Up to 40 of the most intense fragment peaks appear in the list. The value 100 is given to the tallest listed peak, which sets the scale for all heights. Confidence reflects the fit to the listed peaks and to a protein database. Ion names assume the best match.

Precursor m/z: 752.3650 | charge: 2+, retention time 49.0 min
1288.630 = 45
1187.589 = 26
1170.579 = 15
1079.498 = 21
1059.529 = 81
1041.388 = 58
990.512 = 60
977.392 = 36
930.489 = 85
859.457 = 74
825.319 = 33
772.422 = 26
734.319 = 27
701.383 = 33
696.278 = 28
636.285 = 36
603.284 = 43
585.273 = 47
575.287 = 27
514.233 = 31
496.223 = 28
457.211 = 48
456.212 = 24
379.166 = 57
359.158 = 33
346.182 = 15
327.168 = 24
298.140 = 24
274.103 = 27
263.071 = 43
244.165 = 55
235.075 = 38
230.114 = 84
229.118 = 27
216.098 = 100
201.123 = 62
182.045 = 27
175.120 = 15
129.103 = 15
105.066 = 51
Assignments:
- 244.17: y2 +PK
- 701.38: y6
- 772.42: y7 +A
- 859.46: y8 +S
- 930.49: y9 +A
- 1059.53: y10 +E
- 1187.59: y11 +Q
- 1288.63: y12 +T
- 216.10: b2 +SQ
- 129.10: y1-H2O
- 230.11: int. ASA
- 359.16: int. TQE
Assignment: SQTQEASASLQEPK
Confidence: 0.99
Molecular formula: C61H102N18O26 | Monoisotopic mass: 1502.7213 Da | Mass error: -3.9 ppm | Explained intensity: 40% | Cleavages seen: 8 of 13 | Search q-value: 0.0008 | Protein match: Coiled-coil and C2 domain-containing protein 1B (CC2D1B, A0A8V1A0D3) | Precursor neutral mass: 1502.715 Da | Order not fixed by the main ion series: S1-Q2, S9-E12, P13-K14

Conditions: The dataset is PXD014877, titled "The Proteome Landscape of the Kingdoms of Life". Recorded for this sample: organism: Gallus gallus; fraction: high-pH fraction 7. Enzyme: trypsin. Spectra from Q Exactive, fragmentation method HCD.